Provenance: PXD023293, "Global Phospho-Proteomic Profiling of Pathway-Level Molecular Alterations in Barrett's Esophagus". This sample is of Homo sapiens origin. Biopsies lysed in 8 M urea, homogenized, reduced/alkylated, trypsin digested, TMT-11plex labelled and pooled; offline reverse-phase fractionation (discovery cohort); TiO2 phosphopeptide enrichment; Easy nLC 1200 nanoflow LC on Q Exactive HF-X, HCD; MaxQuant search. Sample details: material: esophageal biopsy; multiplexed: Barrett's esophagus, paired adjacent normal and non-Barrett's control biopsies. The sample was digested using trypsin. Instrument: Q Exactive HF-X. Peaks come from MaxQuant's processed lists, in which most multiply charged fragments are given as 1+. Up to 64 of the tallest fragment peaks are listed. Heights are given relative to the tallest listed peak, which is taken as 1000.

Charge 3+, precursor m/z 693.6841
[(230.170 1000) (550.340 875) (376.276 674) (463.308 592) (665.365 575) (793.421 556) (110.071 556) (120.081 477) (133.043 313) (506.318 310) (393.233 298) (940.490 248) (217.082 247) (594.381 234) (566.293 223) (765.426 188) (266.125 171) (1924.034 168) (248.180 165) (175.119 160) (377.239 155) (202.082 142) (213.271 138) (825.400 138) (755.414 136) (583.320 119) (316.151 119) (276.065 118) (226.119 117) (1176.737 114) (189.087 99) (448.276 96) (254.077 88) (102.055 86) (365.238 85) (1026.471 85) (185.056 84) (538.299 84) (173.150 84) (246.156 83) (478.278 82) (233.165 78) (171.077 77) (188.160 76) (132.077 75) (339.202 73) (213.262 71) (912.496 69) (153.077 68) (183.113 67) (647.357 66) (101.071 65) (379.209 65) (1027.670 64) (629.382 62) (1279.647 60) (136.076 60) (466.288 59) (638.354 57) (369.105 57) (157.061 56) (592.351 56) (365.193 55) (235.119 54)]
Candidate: SEVLHQVFISNC[Carbamidomethyl]DSSK[TMT6plex]
Conf.: confident
Modifications: carbamidomethylation on C12 and a TMT 6/10/11-plex tag on K16
Monoisotopic mass: 2078.0305 Da
Mass error: -0.0 ppm
Intensity explained: 68%
Bond coverage: 11 of 15
Protein's organism: Homo sapiens
Residues whose order the peaks leave open: S1-E2, L4-H5, Q6-V7, S10-N11
Peaks accounted for:
101.071,imm Q
102.055,imm E
110.071,imm H
120.081,imm F
133.043,imm C(cam)
189.087,a2
202.082,int(SN)
217.082,b2
230.170,cleaved tag
266.125,int(HQ)
276.065,int(C[Carbamidomethyl]D)
316.151,b3
365.193,int(HQV)
376.276,y1
379.209,int(LHQ)
463.308,y2
478.278,int(VLHQ)
538.299,a5
550.340,y3
566.293,b5
647.357,y4-H2O
665.365,y4
765.426,a7
793.421,b7
825.400,y5
912.496,a8
940.490,b8
1026.471,y7